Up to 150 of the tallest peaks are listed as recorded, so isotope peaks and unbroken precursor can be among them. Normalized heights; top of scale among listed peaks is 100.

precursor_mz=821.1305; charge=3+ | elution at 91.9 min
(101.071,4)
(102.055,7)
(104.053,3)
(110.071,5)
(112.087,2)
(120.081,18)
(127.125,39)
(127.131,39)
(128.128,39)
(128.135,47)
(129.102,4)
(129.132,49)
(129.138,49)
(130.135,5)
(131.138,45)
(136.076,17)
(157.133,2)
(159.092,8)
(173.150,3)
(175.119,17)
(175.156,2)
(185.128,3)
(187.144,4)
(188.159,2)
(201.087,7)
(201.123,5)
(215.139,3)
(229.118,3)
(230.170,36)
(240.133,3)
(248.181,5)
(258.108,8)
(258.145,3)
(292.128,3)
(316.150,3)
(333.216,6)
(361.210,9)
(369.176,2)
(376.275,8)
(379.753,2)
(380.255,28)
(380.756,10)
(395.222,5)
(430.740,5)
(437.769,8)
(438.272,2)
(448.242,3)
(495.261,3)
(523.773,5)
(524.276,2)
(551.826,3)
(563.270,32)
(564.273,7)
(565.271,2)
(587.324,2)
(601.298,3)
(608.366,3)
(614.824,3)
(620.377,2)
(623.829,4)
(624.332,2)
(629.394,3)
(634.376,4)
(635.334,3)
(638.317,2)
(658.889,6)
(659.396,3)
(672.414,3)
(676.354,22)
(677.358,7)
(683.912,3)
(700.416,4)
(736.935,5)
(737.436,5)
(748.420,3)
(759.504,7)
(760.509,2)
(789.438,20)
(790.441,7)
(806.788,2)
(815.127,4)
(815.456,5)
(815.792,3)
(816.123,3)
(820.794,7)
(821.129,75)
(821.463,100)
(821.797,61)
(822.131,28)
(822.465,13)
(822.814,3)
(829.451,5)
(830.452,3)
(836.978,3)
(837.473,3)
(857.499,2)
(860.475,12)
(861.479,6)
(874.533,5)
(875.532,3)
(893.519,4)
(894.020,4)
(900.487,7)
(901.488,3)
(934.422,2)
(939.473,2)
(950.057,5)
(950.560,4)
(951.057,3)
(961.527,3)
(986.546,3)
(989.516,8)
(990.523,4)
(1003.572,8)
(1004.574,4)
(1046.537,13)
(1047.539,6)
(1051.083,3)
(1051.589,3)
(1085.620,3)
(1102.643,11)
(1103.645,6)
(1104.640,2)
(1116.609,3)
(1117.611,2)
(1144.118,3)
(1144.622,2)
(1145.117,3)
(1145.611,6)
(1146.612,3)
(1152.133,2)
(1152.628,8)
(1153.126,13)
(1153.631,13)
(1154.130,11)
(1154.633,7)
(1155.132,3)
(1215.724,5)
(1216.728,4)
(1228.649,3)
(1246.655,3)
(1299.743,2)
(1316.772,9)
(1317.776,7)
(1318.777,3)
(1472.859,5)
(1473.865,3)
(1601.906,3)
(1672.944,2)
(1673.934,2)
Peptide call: (tmt)-MSDILAEGVTIVEDINK(tmt)R - near certain
PTMs: a TMT 6/10/11-plex tag on the N-terminus and a TMT 6/10/11-plex tag on K17
Elemental formula: C101[13C]8H187N25[15N]2O34S
Monoisotopic mass: 2460.3664 Da
Error: +1.3 ppm
Bonds covered: 15 of 17
Protein: Syntaxin binding protein 2 (STXBP2, I3J0C2)
Taxon: Oreochromis niloticus
Measured neutral mass: 2460.370 Da
Order not shown by the fragments: I15-K17
Fragment matches:
102.06 immonium E
104.05 immonium M
112.09 immonium R-17
127.13 reporter
127.13 reporter
128.13 reporter
128.14 reporter
129.13 reporter
129.14 reporter
130.14 reporter
131.14 reporter
157.13 internal LA-28
175.12 y1
185.13 internal LA
187.14 internal TI-28
201.09 internal AE
201.12 internal VT
215.14 internal TI
229.12 internal DI
230.17 whole tag
240.13 internal GVT-18
258.11 internal AEG
258.15 internal GVT
316.15 internal SDI
333.22 a1
361.21 b1
380.26 y4^2
380.76 y4^2 isotope
437.77 y5^2
438.27 y5^2 isotope
448.24 b2
551.83 y7^2
563.27 b3
564.27 b3 isotope
565.27 b3 2nd isotope
608.37 y8^2
629.39 y3-17
658.89 y9^2
659.40 y9^2 isotope
676.35 b4
677.36 b4 isotope
700.42 internal DINK(tmt)
736.94 y11^2
737.44 y11^2 isotope
759.50 y4
760.51 y4 isotope
789.44 b5
790.44 b5 isotope
815.13 p-18^3
815.46 p-18^3 isotope
815.79 p-18^3 2nd isotope
816.12 p-18^3 3rd isotope
821.13 p^3
821.46 p^3 isotope
821.80 p^3 2nd isotope
822.13 p^3 3rd isotope
836.98 y13^2
837.47 y13^2 isotope
857.50 y5-17
860.48 b6
861.48 b6 isotope
874.53 y5
875.53 y5 isotope
893.52 y14^2
894.02 y14^2 isotope
950.06 y15^2
950.56 y15^2 isotope
951.06 y15^2 2nd isotope
961.53 a7
986.55 y6-17
989.52 b7
990.52 b7 isotope
1003.57 y6
1004.57 y6 isotope
1046.54 b8
1047.54 b8 isotope
1051.08 y17^2
1051.59 y17^2 isotope
1085.62 y7-17
1102.64 y7
1103.65 y7 isotope
1104.64 y7 2nd isotope
1117.61 a9
1145.61 b9
1146.61 b9 isotope
1215.72 y8
1216.73 y8 isotope
1228.65 b10-18
1246.66 b10
1299.74 y9-17
1316.77 y9
1317.78 y9 isotope
1318.78 y9 2nd isotope
1472.86 y11
1473.87 y11 isotope
1601.91 y12
1672.94 y13
1673.93 y13 isotope

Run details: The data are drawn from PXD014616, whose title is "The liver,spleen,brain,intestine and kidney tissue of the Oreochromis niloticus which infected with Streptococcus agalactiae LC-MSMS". The sample was sourced from Oreochromis niloticus niloticus. Recorded for this sample: fraction: 10. Digestion enzyme: trypsin. Acquired on Q Exactive with HCD.